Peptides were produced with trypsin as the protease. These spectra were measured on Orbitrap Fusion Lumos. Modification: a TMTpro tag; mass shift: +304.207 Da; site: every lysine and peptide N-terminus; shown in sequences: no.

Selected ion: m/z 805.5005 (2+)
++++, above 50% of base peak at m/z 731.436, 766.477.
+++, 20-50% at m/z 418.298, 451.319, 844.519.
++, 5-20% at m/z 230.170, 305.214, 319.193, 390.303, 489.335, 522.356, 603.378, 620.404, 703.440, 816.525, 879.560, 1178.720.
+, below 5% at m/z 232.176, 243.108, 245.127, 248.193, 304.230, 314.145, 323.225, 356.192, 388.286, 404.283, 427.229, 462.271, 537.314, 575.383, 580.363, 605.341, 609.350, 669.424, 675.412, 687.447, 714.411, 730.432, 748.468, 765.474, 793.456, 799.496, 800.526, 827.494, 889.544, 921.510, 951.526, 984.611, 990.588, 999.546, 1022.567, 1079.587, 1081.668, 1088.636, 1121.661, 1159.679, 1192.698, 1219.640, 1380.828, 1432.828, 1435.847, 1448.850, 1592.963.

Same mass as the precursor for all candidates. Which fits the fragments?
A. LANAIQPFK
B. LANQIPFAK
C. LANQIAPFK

It's B: LANQIPFAK. Matching the b and y ions to the spectrum gives 7 for A, 14 for B and 11 for C.

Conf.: almost certain, 99%
Fragment assignments: internal-NQ 243.11, internal-PF 245.13, intact tag 305.21, internal-ANQ 314.15, internal-NQI 356.19, a1 390.30, b1 418.30, internal-ANQI 427.23, y1 451.32, b2 489.34, y2 522.36, a3 575.38, b3 603.38, y3 669.42, a4 703.44, b4-NH3 714.41, b4 731.44, y4-H2O 748.47, y4 766.48, a5 816.53, b5-NH3 827.49, b5 844.52, y5 879.56, y6-NH3 990.59, b7 1088.64, y7 1121.66, b8 1159.68, y8 1192.70